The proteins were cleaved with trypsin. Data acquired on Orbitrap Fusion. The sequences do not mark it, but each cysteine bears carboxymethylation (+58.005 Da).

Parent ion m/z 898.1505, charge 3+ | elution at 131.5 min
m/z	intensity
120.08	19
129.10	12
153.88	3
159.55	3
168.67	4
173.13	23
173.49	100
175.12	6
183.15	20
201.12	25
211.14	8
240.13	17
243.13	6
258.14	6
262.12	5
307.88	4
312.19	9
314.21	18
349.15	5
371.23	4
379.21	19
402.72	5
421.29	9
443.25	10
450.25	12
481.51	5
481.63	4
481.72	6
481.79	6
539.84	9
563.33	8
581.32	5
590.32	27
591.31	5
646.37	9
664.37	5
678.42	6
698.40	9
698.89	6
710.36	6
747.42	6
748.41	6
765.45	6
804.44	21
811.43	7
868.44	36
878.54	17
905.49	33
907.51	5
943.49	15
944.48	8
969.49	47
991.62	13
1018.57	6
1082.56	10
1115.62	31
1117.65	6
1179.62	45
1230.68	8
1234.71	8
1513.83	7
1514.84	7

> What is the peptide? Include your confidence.
SLIEKPPILSSSFNPITGTM(+15.99)LAGFR [0.99]

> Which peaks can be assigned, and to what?
immonium F = 120.08, a2 = 173.13, y1 = 175.12, int(PI-CO) = 183.15, b2 = 201.12, int(PI) = 211.14, int(EK-H2O) = 240.13, int(IE) = 243.13, int(EK) = 258.14, int(FN) = 262.12, int(PIT) = 312.19, b3 = 314.21, int(SFN) = 349.15, int(IEK) = 371.23, y3 = 379.21, int(PPIL) = 421.29, b4 = 443.25, y4 = 450.25, b10++ = 539.84, y5 = 563.33, y11++ = 590.32, y6-CH4SO = 646.37, y6 = 710.36, y7-CH4SO = 747.42, b14-H2O++ = 748.41, b7 = 765.45, y8-CH4SO = 804.44, y8 = 868.44, b8 = 878.54, y9-CH4SO = 905.49, y9 = 969.49, b9 = 991.62, y10-CH4SO = 1018.57, y10 = 1082.56, y11-CH4SO = 1115.62, y11 = 1179.62, b12-H2O = 1234.71, b14 = 1513.83, b14 iso1 = 1514.84

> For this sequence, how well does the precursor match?
From the calculated m/z, 898.1508, an error of -0.3 ppm follows.

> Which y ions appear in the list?
y1, y3, y4, y5, y6, y8, y9, y10 and y11.

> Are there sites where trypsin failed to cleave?
The peptide contains none.